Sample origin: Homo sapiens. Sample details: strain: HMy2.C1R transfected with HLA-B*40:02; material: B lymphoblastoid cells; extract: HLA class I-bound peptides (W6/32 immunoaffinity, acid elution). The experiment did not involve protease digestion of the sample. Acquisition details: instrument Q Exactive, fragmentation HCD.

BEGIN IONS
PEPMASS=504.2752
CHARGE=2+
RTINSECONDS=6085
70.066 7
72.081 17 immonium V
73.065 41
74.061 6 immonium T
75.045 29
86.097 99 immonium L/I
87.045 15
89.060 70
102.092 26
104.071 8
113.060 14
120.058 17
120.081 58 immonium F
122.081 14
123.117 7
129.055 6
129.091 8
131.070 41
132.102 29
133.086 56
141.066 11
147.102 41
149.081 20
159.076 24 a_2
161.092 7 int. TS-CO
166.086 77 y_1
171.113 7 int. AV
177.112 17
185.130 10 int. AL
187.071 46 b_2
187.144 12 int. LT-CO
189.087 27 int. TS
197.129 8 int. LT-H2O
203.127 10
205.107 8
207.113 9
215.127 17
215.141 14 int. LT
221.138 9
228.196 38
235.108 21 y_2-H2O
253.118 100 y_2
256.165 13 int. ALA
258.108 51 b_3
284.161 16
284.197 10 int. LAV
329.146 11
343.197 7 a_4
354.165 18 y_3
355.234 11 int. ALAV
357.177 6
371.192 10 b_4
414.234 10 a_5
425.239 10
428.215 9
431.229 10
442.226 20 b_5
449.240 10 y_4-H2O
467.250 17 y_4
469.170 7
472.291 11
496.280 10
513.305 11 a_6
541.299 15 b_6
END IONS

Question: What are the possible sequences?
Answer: GEALAVLTSF, probability 0.99

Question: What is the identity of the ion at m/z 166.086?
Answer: The identity of the m/z 166.086 peak is y_1: the last residue (F), charge 1+.

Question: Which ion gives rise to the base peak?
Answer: That's y_2 at m/z 253.118, in other words the last 2 residues (SF), charge 1+.

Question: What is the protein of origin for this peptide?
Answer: Extended synaptotagmin-1 (ESYT1, Q9BSJ8), residues 49 to 58.

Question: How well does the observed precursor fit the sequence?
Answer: The error is +2.3 ppm, given a calculated m/z of 504.2740.